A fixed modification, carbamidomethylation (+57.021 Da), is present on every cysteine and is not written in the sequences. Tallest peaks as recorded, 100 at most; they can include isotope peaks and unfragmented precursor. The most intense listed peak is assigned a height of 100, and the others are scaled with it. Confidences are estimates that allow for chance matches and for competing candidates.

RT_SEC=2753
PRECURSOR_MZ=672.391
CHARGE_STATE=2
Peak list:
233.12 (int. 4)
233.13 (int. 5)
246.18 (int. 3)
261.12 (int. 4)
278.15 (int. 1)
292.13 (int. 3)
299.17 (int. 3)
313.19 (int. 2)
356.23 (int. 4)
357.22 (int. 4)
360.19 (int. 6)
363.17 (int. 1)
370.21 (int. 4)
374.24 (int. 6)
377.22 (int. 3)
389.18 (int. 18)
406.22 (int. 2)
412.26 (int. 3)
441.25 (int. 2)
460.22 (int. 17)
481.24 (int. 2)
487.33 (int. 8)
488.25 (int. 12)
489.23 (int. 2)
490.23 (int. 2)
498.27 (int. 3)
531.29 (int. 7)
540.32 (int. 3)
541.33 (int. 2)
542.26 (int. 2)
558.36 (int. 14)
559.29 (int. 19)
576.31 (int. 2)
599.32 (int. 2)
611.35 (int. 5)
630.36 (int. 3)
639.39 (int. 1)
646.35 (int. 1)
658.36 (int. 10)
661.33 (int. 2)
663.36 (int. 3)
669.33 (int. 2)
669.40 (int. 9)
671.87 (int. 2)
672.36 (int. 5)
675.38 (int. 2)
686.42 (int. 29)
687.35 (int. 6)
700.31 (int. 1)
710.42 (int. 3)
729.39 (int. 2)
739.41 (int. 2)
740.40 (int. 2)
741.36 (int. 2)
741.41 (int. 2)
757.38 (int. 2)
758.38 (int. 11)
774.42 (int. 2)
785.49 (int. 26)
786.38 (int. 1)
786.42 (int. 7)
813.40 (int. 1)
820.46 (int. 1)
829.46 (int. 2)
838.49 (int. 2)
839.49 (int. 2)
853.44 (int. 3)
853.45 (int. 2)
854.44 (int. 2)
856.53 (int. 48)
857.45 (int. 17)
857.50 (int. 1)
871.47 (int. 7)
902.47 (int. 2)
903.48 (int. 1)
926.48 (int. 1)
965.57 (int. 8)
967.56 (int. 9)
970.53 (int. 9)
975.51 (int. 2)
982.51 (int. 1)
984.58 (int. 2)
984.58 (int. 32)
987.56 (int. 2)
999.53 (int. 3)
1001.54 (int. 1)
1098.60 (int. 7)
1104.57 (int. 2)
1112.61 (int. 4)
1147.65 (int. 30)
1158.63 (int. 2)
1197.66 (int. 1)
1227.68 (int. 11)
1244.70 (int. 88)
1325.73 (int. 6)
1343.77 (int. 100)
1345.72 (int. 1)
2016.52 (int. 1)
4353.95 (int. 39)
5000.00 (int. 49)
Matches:
#1 VPYQAVQALQVK	0.99
PTMs: none
Backbone bonds with an ion: 11 of 11
Marked peaks: 246.18 (y2 +VK), 374.24 (y3 +Q), 487.33 (y4 +L), 558.36 (y5 +A), 686.42 (y6 +Q), 785.49 (y7 +V), 856.53 (y8 +A), 984.58 (y9 +Q), 1147.65 (y10 +Y), 1244.70 (y11 +P), 360.19 (b3 +VPY), 488.25 (b4 +Q), 559.29 (b5 +A), 658.36 (b6 +V), 786.42 (b7 +Q), 857.45 (b8 +A), 970.53 (b9 +L), 1098.60 (b10 +Q), 1197.66 (b11 +V), 356.23 (y3-H2O), 357.22 (y3-NH3), 669.40 (y6-NH3), 967.56 (y9-NH3), 1227.68 (y11-NH3), 542.26 (b5-NH3), 531.29 (a5), 630.36 (a6), 829.46 (a8), 1343.77 (precursor), 233.13 (internal-PY-CO), 261.12 (internal-PY), 292.13 (internal-YQ), 299.17 (internal-QAV), 313.19 (internal-QAL), 363.17 (internal-YQA), 370.21 (internal-AVQA), 389.18 (internal-PYQ), 412.26 (internal-VQAL), 441.25 (internal-QALQ), 460.22 (internal-PYQA), 687.35 (internal-PYQAVQ)

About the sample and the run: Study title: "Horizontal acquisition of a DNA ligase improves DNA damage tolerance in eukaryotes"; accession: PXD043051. Sampled organism(s): Adineta vaga. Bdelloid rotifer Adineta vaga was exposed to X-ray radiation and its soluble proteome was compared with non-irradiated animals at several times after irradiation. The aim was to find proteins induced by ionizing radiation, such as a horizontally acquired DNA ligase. Proteins were subjected to digestion with trypsin. MS used: timsTOF Pro.